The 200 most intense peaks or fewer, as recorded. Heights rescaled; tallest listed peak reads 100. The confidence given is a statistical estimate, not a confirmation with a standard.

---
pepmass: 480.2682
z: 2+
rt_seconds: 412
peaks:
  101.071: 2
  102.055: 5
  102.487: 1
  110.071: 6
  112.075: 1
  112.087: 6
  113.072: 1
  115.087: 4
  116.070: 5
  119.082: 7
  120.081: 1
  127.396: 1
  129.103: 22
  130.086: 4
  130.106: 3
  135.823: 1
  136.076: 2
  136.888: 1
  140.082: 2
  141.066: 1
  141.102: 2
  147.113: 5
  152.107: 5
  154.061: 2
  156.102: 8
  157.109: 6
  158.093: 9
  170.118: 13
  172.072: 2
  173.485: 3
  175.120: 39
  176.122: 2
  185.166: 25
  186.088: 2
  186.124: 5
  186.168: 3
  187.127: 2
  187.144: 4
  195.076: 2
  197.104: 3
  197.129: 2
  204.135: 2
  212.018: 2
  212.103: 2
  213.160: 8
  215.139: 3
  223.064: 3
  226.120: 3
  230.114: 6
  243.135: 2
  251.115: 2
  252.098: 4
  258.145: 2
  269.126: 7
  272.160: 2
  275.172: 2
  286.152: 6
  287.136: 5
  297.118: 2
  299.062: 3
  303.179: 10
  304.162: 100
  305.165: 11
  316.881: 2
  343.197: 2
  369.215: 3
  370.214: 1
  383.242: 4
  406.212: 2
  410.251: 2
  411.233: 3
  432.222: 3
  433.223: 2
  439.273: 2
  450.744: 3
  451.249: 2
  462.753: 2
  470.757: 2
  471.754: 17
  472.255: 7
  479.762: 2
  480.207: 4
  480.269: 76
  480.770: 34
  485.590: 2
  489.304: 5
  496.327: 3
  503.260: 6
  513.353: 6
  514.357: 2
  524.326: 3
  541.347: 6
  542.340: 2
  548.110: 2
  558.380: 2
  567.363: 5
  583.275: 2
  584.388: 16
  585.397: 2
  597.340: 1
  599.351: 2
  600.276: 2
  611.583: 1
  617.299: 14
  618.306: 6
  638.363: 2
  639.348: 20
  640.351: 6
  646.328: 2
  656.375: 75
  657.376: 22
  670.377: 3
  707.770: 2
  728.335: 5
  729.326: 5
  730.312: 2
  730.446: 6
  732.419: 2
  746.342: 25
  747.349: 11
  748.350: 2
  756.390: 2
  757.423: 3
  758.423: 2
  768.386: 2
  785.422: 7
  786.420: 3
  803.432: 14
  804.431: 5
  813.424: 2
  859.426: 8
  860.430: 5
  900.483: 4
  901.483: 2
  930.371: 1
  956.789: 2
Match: RGK[+86.0368]LDER - high
Mods: hydroxyisobutyrylation on K3 | Chemical formula: C39H70N14O14 | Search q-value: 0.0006 | Source protein: Spectrin beta chain, non-erythrocytic 1 (Sptbn1, Q62261) | Organism: Mus musculus | Precursor neutral mass: 958.522 Da | Residues the ladder does not order: G2-L4
Fragment assignments:
102.06	E immonium
112.09	R-17 immonium
157.11	y1-18
158.09	y1-17
175.12	y1
176.12	y1 13C
197.10	b2-17
272.16	int GK[+86.0368]
286.15	y2-18
287.14	y2-17
304.16	y2
305.17	y2 13C
410.25	b3-18
411.23	b3-17
471.75	prec-17^2+
472.26	prec-17^2+ 13C
480.27	prec^2+
480.77	prec^2+ 13C
513.35	a4
514.36	a4 13C
524.33	b4-17
541.35	b4
638.36	b5-18
639.35	b5-17
640.35	b5-17 13C
656.38	b5
657.38	b5 13C
757.42	a6
758.42	a6 13C
768.39	b6-17
785.42	b6
786.42	b6 13C
803.43	y6
804.43	y6 13C

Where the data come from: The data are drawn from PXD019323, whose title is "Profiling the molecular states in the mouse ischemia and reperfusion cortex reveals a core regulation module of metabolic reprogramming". Sample origin: Mus musculus. Proteolytic enzyme: trypsin. Peptides were fragmented with HCD and the spectra were recorded on Q Exactive Plus.